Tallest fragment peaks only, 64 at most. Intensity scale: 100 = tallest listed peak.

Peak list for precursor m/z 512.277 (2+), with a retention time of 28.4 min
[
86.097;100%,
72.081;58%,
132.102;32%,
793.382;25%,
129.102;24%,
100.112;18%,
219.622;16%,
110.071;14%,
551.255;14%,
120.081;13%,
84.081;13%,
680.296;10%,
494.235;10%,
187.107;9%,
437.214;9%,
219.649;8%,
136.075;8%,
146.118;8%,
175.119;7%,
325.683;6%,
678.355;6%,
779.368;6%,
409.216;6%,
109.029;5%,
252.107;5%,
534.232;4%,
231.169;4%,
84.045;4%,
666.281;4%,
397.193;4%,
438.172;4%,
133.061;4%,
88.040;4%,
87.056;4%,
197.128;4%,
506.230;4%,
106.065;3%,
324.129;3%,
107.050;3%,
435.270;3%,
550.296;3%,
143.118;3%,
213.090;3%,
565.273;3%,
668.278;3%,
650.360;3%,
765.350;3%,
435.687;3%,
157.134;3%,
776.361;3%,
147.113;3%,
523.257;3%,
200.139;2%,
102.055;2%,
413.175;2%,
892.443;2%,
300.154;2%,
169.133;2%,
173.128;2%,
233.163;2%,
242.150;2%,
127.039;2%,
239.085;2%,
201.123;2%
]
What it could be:
#1 LGEHNIEVL [0.95]
Molecular formula: C45H74N12O15; Calculated mass: 1022.5397 Da; Explained intensity: 57%; Precursor neutral mass: 1022.539 Da; Stretches of unproven order: L1-E3, I6-E7
Ions assigned: 72.081 Imm-V; 84.045 Imm-E-H2O; 86.097 Imm-L/I; 87.056 Imm-N; 102.055 Imm-E; 110.071 Imm-H; 132.102 y_1; 143.118 a_2; 231.169 y_2; 252.107 int. HN; 300.154 b_3; 324.129 int. GEH; 397.193 b_7^2; 409.216 a_4; 437.214 b_4; 438.172 int. GEHN; 494.235 int. EHNI; 523.257 a_5; 534.232 b_5-NH3; 551.255 b_5; 776.361 b_7-NH3; 793.382 b_7; 892.443 b_8

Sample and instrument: For digestion, trypsin was used. Instrument used: Q Exactive HF. Fragmentation used: HCD.